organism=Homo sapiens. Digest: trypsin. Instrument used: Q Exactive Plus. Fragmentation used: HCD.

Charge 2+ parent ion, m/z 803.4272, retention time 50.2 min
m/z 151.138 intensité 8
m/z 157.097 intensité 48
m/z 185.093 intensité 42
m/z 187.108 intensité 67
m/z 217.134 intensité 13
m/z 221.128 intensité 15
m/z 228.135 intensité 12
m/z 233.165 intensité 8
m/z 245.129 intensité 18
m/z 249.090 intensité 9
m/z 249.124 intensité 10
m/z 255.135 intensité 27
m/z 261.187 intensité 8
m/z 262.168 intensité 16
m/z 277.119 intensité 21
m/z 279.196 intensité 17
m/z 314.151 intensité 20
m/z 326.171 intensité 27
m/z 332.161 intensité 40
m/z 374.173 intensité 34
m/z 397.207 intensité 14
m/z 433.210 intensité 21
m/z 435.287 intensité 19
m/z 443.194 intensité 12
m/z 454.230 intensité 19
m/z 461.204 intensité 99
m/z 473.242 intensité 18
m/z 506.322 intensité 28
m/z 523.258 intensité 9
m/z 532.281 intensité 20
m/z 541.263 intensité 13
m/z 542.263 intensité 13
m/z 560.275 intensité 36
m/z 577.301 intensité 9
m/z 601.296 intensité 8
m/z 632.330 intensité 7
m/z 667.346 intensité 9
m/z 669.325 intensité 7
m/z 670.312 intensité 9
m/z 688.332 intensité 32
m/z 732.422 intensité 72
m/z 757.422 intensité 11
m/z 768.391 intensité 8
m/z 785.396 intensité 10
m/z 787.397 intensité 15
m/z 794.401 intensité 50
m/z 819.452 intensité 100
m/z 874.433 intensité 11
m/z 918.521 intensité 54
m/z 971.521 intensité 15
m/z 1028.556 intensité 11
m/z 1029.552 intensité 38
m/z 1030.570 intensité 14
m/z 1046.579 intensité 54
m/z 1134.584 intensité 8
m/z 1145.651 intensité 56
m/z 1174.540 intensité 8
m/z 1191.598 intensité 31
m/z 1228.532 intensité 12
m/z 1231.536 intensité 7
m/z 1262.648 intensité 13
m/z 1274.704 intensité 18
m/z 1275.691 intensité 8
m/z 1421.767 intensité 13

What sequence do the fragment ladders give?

The precursor at m/z 803.4272 with charge 2+ has a neutral mass of 1604.840 Da.

Starting from water plus a proton (19.018), the y series reads from the C-terminus:
y1 151.138: +132.120 = K(+4.03)
y2 279.196: +128.058 = Q
y 435.287: +156.091 = a gap that fits R, or G + V (order open)
y 506.322: +71.035 = A
y 732.422: +226.100 = a gap that fits E + P (order open)
y 819.452: +87.030 = S
y 918.521: +99.069 = V
y 1046.579: +128.058 = Q
y 1145.651: +99.072 = V
y 1421.767: +276.116 = a gap that fits E + F (order open)
Subtract the last y ion from the whole peptide (MH+): 184.08 = a gap that fits P + S (order open)

b ions read from the N-terminal end; the starting point is a proton (1.007):
b2 185.093: +184.086 = a gap that fits P + S (order open)
b3 332.161: +147.068 = F
b4 461.204: +129.043 = E
b5 560.275: +99.071 = V
b6 688.332: +128.057 = Q
b7 787.397: +99.065 = V
b8 874.433: +87.036 = S

What the steps support is [184.086 Da]FEVQVS[226.100 Da]A[156.091 Da]QK[Label:2H(4)]; they leave the rest open.

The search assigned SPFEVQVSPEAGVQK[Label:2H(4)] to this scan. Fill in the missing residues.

184.086 = SP (calculated 184.085)
226.100 = PE (calculated 226.095)
156.091 = GV (calculated 156.090)
Calculated mass 1604.835 Da; observed 1604.840 Da.

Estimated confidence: 0.99
Explained peaks: 151.138 y(1), 279.196 y(2), 435.287 y(4), 506.322 y(5), 732.422 y(7), 819.452 y(8), 918.521 y(9), 1046.579 y(10), 1145.651 y(11), 1421.767 y(13), 185.093 b(2), 332.161 b(3), 461.204 b(4), 560.275 b(5), 688.332 b(6), 787.397 b(7), 874.433 b(8), 261.187 y(2)-H2O, 262.168 y(2)-NH3, 1029.552 y(10)-NH3, 314.151 b(3)-H2O, 443.194 b(4)-H2O, 542.263 b(5)-H2O, 157.097 a(2), 433.210 a(4), 532.281 a(5), 187.108 int VS, 217.134 int PF-CO, 228.135 int VQ, 245.129 int PF, 249.124 int FE-CO, 277.119 int FE, 374.173 int PFE, 454.230 int PEAGV, 473.242 int PFEV, 601.296 int PFEVQ